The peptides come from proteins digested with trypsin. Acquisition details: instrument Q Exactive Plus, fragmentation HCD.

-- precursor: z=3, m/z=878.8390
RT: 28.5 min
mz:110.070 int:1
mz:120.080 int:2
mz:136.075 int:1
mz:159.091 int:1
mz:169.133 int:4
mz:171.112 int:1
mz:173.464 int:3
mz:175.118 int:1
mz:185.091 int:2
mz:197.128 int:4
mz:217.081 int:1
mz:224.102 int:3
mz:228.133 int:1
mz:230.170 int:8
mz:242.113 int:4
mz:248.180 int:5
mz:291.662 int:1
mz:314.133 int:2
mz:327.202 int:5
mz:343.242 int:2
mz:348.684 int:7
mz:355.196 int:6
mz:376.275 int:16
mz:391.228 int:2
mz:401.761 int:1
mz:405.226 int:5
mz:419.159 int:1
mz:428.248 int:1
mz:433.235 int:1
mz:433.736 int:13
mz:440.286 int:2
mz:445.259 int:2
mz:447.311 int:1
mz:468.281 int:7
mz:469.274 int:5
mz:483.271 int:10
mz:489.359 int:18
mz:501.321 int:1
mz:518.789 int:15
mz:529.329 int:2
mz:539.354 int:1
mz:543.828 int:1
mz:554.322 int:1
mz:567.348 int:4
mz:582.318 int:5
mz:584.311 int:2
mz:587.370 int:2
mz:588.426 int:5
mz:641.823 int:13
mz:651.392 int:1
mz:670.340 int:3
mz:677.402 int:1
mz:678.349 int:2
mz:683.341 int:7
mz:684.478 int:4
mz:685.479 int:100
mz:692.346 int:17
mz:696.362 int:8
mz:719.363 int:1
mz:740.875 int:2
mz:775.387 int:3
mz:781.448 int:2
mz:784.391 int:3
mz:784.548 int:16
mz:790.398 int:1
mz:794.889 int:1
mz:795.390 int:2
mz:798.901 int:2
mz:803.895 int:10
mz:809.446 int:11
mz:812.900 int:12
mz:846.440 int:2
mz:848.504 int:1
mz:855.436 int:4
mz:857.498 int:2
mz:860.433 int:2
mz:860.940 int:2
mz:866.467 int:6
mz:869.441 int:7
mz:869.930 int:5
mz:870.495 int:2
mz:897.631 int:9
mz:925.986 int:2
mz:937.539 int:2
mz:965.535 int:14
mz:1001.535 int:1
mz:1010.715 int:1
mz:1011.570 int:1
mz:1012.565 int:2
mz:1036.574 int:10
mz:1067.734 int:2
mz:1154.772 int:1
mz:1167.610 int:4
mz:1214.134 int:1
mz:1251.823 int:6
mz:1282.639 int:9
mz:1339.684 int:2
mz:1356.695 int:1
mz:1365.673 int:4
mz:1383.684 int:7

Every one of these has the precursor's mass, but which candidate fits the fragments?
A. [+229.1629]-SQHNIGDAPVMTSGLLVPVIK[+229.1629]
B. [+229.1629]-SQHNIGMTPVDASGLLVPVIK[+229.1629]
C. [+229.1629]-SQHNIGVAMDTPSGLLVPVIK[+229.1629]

Option C. Matches (b and y ions) = 24 for A, 24 for B and 35 for C.

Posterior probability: 0.99
Matched peaks:
m/z 110.070: imm(H)
m/z 169.133: internal VP-CO
m/z 171.112: internal IG
m/z 185.091: internal PS
m/z 197.128: internal VP
m/z 217.081: internal DT
m/z 224.102: internal PSG-H2O
m/z 228.133: internal NI
m/z 230.170: intact tag
m/z 242.113: internal PSG
m/z 291.662: b3++
m/z 314.133: internal DTP
m/z 343.242: y4++
m/z 348.684: b4++
m/z 355.196: internal PSGL
m/z 376.275: y1
m/z 405.226: b5++
m/z 419.159: internal AMDT
m/z 433.736: b6++
m/z 445.259: b2
m/z 468.281: internal PSGLL
m/z 483.271: b7++
m/z 489.359: y2
m/z 518.789: b8++
m/z 554.322: a3
m/z 567.348: internal PSGLLV
m/z 582.318: b3
m/z 584.311: b9++
m/z 588.426: y3
m/z 641.823: b10++
m/z 678.349: b4-H2O
m/z 683.341: b11-H2O++
m/z 685.479: y4
m/z 692.346: b11++
m/z 696.362: b4
m/z 740.875: b12++
m/z 775.387: b13-H2O++
m/z 781.448: a5
m/z 784.391: b13++
m/z 784.548: y5
m/z 803.895: b14-H2O++
m/z 809.446: b5
m/z 812.900: b14++
m/z 860.433: b15-H2O++
m/z 860.940: b15-H2O++ isotope
m/z 866.467: b6
m/z 869.441: b15++
m/z 897.631: y6
m/z 925.986: b16++
m/z 937.539: a7
m/z 965.535: b7
m/z 1010.715: y7
m/z 1036.574: b8
m/z 1067.734: y8
m/z 1154.772: y9
m/z 1167.610: b9
m/z 1251.823: y10
m/z 1282.639: b10
m/z 1365.673: b11-H2O
m/z 1383.684: b11